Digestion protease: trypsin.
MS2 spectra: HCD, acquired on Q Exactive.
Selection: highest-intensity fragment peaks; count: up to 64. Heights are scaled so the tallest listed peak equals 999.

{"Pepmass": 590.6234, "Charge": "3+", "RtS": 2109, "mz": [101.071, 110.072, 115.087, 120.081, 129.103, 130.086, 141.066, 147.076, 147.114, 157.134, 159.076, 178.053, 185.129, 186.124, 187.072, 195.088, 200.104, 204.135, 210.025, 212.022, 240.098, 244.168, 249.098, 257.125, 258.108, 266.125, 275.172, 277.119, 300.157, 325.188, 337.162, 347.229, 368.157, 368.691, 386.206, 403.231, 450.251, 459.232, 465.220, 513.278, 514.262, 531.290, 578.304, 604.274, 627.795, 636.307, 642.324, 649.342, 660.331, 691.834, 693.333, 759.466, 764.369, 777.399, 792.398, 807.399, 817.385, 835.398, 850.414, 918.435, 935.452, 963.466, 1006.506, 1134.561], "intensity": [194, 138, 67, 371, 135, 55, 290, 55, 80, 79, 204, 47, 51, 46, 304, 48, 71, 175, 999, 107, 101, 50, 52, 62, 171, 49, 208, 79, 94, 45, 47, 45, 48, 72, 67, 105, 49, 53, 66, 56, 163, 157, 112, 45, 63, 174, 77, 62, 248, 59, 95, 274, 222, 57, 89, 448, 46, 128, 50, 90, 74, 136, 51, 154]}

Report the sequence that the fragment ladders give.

The precursor appears at m/z 590.6234 with charge 3+; its neutral mass is 1768.848 Da.

y series from the C-terminal end, starting value H2O + H+ (19.018):
y1 147.114: +128.096 = K
y2 204.135: +57.021 = G
y3 275.172: +71.037 = A
y4 403.231: +128.059 = Q
y5 531.290: +128.059 = Q
y6 660.331: +129.041 = E
y7 807.399: +147.068 = F
y8 935.452: +128.053 = Q
y9 1006.506: +71.054 = A
y 1134.561: +128.055 = a gap that could be Q, or A + G
Spacing between the final y ion and MH+: 635.29 = an unread stretch

b series, read from the N-terminus, beginning at a proton (1.007):
b 187.072: +186.065 = a gap that could be W, or A + D, or E + G
b 258.108: +71.036 = A
b 636.307: +378.199 = an unread stretch
b 693.333: +57.026 = G
b 764.369: +71.036 = A
b 835.398: +71.029 = A
b 963.466: +128.068 = Q

What the steps support is {186.065}A{378.199}GAAQFEQQAGK; they leave the rest open.

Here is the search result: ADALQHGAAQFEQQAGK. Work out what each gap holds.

186.065 Da is AD, whose residues add up to 186.064.
378.199 Da is LQH, whose residues add up to 378.202.
Peptide mass: 1768.849 Da (calculated).

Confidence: 99%
Identified fragments: y1 (147.114), y2 (204.135), y3 (275.172), y4 (403.231), y5 (531.290), y6 (660.331), y7 (807.399), y8 (935.452), y9 (1006.506), y11 (1134.561), y15^2 (792.398), b2 (187.072), b3 (258.108), b6 (636.307), b7 (693.333), b8 (764.369), b9 (835.398), b10 (963.466), y1-H2O (129.103), y1-NH3 (130.086), y2-H2O (186.124), y4-NH3 (386.206), y5-NH3 (514.262), y6-H2O (642.324), y8-NH3 (918.435), y8-H2O^2 (459.232), y12-NH3^2 (627.795), y13-NH3^2 (691.834), b3-H2O (240.098), b9-H2O (817.385), a2 (159.076), int. AL-CO (157.134), int. AL (185.129), int. HG (195.088), int. AQ (200.104), int. QQ (257.125), int. QH (266.125), int. FE (277.119), int. DAL (300.157), int. HGAA (337.162), imm Q (101.071), imm H (110.072), imm F (120.081)